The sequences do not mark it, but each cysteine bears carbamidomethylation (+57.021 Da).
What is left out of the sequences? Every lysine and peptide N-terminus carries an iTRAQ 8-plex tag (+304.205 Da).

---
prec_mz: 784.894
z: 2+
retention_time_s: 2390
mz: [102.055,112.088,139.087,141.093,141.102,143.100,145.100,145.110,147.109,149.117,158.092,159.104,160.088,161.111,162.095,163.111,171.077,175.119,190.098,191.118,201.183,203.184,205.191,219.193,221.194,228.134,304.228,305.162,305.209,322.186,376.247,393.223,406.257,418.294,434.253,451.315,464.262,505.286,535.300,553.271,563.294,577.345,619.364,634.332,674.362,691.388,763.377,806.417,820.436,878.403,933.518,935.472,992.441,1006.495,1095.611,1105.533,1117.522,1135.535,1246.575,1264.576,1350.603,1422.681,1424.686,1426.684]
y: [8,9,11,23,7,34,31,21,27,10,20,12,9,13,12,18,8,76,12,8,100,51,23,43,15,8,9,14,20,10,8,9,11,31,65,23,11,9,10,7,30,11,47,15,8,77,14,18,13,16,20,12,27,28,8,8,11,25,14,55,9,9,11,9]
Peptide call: EEAEN(deam)NLAAFR (prob. 99%)
Calculated monoisotopic mass: 1567.7785 Da
Cleavages seen: 10 of 10
Species: Homo sapiens
Stretches of unproven order: none
Annotated peaks: 102.055 [immonium E], 112.088 [immonium R-NH3], 158.092 [y1-NH3], 175.119 [y1], 305.162 [y2-NH3], 322.186 [y2], 393.223 [y3], 406.257 [a1], 434.253 [b1], 464.262 [y4], 535.300 [a2], 563.294 [b2], 577.345 [y5], 634.332 [b3], 674.362 [y6-NH3], 691.388 [y6], 763.377 [b4], 806.417 [y7], 878.403 [b5], 992.441 [b6], 1006.495 [y9], 1105.533 [b7], 1117.522 [y10-H2O], 1135.535 [y10]

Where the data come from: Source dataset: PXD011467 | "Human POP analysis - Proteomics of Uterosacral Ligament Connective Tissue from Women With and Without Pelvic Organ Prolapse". The sample was prepared from Homo sapiens. Proteolytic enzyme: trypsin. Instrument = Q Exactive.